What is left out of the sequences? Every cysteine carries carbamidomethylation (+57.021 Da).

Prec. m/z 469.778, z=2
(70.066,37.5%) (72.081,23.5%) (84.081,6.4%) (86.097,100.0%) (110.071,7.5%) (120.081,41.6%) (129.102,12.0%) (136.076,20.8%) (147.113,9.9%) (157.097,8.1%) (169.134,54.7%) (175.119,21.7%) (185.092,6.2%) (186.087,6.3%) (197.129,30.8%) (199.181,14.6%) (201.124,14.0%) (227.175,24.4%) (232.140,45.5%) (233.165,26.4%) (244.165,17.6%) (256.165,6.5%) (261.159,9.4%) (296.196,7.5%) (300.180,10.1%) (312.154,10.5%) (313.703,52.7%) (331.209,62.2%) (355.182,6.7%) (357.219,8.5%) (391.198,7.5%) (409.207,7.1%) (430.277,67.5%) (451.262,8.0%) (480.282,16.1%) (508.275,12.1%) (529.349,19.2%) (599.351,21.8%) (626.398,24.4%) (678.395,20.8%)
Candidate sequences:
1. LFNLLYR | leaning, 80%
Measured neutral mass: 937.541 Da
Labelled peaks: 175.119 y1 | 451.262 y3 | 678.395 y5 | 261.159 b2 | 233.165 a2 | 86.097 imm L/I | 120.081 imm F | 136.076 imm Y

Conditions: The sample originates from Psylliodes chrysocephalus. Sample details: material: whole body, adult females (pool of 4). The peptides result from digestion with trypsin. Instrument = Q Exactive; fragmentation = HCD.